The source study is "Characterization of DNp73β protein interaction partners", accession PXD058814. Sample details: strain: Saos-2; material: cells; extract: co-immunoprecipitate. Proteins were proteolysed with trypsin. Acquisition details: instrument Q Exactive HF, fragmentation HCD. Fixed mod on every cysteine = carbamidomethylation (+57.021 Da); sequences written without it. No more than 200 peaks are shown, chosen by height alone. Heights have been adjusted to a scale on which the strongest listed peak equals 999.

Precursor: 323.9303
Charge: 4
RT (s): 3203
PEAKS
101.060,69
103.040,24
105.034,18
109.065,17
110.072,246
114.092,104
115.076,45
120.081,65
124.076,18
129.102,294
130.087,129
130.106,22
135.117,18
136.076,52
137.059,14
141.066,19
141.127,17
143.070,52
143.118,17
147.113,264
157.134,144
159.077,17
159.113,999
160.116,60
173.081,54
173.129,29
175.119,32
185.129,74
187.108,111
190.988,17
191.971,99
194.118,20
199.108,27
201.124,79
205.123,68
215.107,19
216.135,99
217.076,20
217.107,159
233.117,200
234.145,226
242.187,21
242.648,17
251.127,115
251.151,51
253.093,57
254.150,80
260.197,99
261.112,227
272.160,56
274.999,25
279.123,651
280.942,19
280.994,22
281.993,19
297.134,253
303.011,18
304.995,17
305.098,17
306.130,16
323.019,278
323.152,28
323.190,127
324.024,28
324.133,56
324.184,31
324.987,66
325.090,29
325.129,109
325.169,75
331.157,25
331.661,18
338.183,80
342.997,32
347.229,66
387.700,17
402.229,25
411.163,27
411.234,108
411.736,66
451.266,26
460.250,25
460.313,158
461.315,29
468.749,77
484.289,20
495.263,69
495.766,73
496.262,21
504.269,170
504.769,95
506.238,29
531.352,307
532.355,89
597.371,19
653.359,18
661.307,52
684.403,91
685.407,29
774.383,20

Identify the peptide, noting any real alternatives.
VSVADHSLHLSK, probability 0.99

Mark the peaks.
H immonium	110.072
y1-H2O	129.102
y1-NH3	130.087
y1-H2O iso1	130.106
y1	147.113
a2	159.113
a2 iso1	160.116
b2	187.108
y2-H2O	216.135
y2	234.145
y4^2	242.648
internal-ADH	324.133
internal-HSL	338.183
y3	347.229
y7-H2O^2	402.229
internal-ADHS	411.163
y7^2	411.234
y7^2 iso1	411.736
internal-SLHL	451.266
y8^2	468.749
y4	484.289
y9-H2O^2	495.263
y9-H2O^2 iso1	495.766
y9^2	504.269
y9^2 iso1	504.769
y5	597.371
y6	684.403
y6 iso1	685.407